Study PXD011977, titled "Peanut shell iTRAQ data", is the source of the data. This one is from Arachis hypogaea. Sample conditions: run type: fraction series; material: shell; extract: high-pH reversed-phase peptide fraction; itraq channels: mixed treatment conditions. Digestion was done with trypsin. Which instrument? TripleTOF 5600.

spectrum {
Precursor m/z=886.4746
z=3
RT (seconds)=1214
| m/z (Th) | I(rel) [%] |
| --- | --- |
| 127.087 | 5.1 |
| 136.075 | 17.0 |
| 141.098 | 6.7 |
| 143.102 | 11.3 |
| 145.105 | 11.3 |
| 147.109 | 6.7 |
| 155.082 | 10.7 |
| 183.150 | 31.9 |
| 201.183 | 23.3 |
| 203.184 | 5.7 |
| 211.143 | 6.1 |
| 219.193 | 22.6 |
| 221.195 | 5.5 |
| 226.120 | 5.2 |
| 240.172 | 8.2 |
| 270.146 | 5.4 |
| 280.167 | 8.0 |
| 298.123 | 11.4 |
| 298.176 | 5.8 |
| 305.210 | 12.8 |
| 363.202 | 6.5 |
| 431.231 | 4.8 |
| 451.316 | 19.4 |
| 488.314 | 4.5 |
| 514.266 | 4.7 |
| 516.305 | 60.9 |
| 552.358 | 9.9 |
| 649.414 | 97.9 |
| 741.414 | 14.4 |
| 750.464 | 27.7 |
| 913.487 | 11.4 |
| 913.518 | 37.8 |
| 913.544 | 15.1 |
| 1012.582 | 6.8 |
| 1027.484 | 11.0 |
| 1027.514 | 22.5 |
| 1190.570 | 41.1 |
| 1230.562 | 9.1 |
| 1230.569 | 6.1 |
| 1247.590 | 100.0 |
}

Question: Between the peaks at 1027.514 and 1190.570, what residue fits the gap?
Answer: Gap of 163.056 observed, consistent with residue mass 163.063 for tyrosine (Y).

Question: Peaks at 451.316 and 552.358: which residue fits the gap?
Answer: Spacing 101.042 -> threonine (T), residue mass 101.048.

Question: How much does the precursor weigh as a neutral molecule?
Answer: Neutral mass: 2656.402 Da; formula: (m/z − 1.00728) × 3.

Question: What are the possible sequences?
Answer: (+304.21)-PNPQGDNYGPISTVYTPTK(+304.21)
Conf.: very strong

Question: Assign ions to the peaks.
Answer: 127.087 = internal GP-CO, 136.075 = Imm-Y, 155.082 = internal GP, 183.150 = internal PI-CO, 211.143 = internal PI, 298.176 = internal PIS, 305.210 = intact tag, 451.316 = y1, 488.314 = a2, 516.305 = b2, 552.358 = y2, 649.414 = y3, 741.414 = b4, 750.464 = y4, 913.518 = y5, 1012.582 = y6, 1027.514 = b7, 1190.570 = b8, 1230.569 = b9-NH3, 1247.590 = b9

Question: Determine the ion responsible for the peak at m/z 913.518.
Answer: You are looking at y5 at m/z 913.518, which corresponds to the last 5 residues (YTPTK), charge 1+.

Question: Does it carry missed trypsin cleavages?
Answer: Missed sites: 0.